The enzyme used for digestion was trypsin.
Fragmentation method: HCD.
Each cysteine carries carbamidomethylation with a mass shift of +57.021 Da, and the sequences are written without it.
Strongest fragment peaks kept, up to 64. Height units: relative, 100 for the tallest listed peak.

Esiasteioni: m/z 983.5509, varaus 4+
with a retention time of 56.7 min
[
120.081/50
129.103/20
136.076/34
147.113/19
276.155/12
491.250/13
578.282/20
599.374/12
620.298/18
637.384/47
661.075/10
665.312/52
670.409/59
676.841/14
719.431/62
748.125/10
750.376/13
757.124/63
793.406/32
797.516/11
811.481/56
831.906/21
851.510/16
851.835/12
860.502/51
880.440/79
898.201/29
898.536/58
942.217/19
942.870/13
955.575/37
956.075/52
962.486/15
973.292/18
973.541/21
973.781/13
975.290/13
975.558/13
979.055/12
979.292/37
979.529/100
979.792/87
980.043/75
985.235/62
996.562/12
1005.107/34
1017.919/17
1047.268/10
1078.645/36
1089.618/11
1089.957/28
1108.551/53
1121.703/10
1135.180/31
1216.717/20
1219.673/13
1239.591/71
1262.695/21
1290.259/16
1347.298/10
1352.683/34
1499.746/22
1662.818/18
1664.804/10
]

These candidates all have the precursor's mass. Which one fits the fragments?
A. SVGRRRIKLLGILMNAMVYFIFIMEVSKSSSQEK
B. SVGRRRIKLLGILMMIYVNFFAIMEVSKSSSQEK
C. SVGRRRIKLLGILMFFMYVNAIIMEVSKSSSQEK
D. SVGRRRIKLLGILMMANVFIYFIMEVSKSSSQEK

Candidate D: SVGRRRIKLLGILMMANVFIYFIMEVSKSSSQEK. A count of matched b and y ions gives 26 for A, 18 for B, 18 for C and 34 for D.

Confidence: fairly confident, 90%
Peak identities:
120.081: F immonium
129.103: y1-H2O
136.076: Y immonium
147.113: y1
276.155: y2
491.250: y4
578.282: y5
599.374: b16+++
620.298: y11++
637.384: b17+++
665.312: y6
670.409: b18+++
676.841: y12++
719.431: b19+++
750.376: y13++
757.124: b20+++
793.406: y7
797.516: b14++
811.481: b21+++
831.906: y14++
860.502: b22+++
880.440: y8
898.201: b23+++
898.536: b16++
955.575: b17++
956.075: b17++ iso1
962.486: y9-NH3
979.055: precursor-H2O++++
979.292: precursor-NH3++++
1005.107: b18++
1017.919: b26+++
1078.645: b19++
1089.618: b28+++
1089.957: b28+++ iso1
1108.551: y10
1135.180: b20++
1216.717: b21++
1239.591: y11
1290.259: b22++
1352.683: y12
1499.746: y13
1662.818: y14